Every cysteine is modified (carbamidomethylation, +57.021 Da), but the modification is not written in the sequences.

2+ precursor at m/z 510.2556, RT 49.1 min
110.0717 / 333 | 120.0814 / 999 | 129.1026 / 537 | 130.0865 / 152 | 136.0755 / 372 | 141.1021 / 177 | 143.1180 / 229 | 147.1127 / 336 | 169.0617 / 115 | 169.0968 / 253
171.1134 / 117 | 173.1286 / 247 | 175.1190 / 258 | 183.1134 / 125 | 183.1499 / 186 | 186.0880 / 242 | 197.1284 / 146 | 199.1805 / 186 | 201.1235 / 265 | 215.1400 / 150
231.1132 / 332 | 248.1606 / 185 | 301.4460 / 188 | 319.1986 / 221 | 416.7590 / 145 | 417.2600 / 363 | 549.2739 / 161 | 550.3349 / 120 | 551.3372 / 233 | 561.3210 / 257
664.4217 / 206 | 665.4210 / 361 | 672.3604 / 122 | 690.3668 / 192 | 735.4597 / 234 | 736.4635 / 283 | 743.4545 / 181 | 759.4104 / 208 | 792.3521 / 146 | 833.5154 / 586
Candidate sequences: {"(-17.03)-QFAEEIATK": "99%"}
Modified residues: cyclisation to pyroglutamate on the N-terminus
Mass error: -0.5 ppm
Bond coverage: 5 of 8
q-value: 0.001
Protein match: Carboxylic ester hydrolase (cel.1, Q7SXC0)
Residues: 252-260
Protein's organism: Danio rerio
Neutral mass: 1018.497 Da
Residues the ladder does not order: Q1-A3, E5-I6
What each peak is:
147.1127,y1
248.1606,y2
319.1986,y3
561.3210,y5
690.3668,y6
129.1026,y1-H2O
130.0865,y1-NH3
672.3604,y6-H2O
231.1132,a2
120.0814,immonium F

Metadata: Sample origin: Danio rerio. Digestion was done with trypsin. Instrument: Q Exactive HF, HCD.